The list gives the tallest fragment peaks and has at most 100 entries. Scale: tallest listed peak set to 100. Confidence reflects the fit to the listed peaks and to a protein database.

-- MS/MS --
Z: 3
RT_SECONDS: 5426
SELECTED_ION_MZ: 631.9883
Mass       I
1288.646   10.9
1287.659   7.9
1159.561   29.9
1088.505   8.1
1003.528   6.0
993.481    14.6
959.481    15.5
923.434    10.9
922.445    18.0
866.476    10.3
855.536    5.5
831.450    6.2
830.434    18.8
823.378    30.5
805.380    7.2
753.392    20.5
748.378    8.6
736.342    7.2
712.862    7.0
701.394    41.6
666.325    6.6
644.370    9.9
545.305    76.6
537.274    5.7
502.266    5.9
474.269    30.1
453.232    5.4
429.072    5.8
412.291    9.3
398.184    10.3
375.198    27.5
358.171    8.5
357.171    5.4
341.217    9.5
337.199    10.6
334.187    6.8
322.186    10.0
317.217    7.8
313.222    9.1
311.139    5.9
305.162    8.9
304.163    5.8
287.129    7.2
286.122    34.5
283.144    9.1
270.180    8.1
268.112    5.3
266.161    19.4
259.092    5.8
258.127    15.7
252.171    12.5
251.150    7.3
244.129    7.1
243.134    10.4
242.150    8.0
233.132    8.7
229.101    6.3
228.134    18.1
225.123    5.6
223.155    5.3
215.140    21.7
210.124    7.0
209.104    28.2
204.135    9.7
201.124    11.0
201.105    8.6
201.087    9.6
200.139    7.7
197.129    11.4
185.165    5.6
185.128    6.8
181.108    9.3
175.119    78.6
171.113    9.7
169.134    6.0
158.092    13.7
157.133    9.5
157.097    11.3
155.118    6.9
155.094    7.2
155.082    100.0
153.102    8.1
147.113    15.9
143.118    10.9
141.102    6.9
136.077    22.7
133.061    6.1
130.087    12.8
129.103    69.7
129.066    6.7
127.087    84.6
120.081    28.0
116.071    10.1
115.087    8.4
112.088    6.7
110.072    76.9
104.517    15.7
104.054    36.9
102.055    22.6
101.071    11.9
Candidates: {"GPMLAHKAEEEGVAVAER": "99%"}
Chemical formula: C80H132N24O27S | Theoretical neutral mass: 1892.9414 Da | Protein's organism: Bordetella bronchiseptica | Neutral mass: 1892.943 Da | Order taken from the database: G1-P2, A8-E9
Annotation: y1 +R 175.119 | y2 +E 304.163 | y3 +A 375.198 | y4 +V 474.269 | y5 +A 545.305 | y6 +V 644.370 | y7 +G 701.394 | y8 +E 830.434 | y9 +E 959.481 | y11 +AE 1159.561 | y12 +K 1287.659 | y13++ +H 712.862 | y14++ +A 748.378 | b2 +GP 155.082 | b3 +M 286.122 | y1-NH3 158.092 | y3-NH3 358.171 | b3-H2O 268.112 | b13-H2O++ 666.325 | a2 127.087 | a3 258.127 | int. GV-CO 129.103 | int. VA-CO 143.118 | int. GV 157.097 | int. LA-CO 157.133 | int. VA 171.113 | int. AH-CO 181.108 | int. LA 185.128 | int. KA 200.139 | int. AE 201.087 | int. PM-CO 201.105 | int. AH 209.104 | int. GVA 228.134 | int. PM 229.101 | int. AVA 242.150 | int. EE 259.092 | int. HK 266.161 | int. VAV 270.180 | int. LAH 322.186 | int. AHK 337.199 | int. VAVA 341.217 | immonium E 102.055 | immonium M 104.054 | immonium H 110.072 | immonium R-NH3 112.088

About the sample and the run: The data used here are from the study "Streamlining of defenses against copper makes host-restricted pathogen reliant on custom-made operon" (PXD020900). Sample source (organism): Bordetella bronchiseptica. Conditions of this sample: material: cells; medium: Stainer-Scholte medium. Proteolytic enzyme: trypsin. The instrument in this experiment was Q Exactive.